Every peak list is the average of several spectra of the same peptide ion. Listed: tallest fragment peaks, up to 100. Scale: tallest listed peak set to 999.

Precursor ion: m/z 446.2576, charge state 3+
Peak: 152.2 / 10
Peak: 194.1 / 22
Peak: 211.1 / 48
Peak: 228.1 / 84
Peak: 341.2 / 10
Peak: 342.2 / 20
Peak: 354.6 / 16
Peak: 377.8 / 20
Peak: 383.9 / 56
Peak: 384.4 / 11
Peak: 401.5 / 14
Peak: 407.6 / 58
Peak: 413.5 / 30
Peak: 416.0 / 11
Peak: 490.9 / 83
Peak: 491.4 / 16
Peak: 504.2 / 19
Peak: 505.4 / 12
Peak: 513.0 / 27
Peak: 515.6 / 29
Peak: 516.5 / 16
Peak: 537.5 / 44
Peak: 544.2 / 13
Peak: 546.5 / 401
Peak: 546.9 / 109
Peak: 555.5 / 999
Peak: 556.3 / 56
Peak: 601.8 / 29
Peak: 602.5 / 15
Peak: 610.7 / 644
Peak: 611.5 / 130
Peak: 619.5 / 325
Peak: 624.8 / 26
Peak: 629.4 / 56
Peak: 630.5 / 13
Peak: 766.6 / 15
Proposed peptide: VQETLHLNAAIK
P(correct): 0.99
Other possibilities: none
Share of listed intensity explained: 60% | Backbone bonds with an ion: 5 of 11 | From protein: Probable glutamine--fructose-6-phosphate aminotransferase [isomerizing] (SPBC12C2.11, Q09740) | Location: 533-544
Annotated peaks:
- y6, 629.4
- y7 2+, 383.9
- y9 2+, 490.9
- y10 2+, 555.5
- y11 2+, 619.5
- y11 3+, 413.5
- b2, 228.1
- y10-H2O 2+, 546.5
- b2-NH3, 211.1
- y6 isotope, 630.5

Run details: Taxonomy: Schizosaccharomyces pombe. Dissociation method: CID. Expect fragment mass errors of up to 0.5 m/z.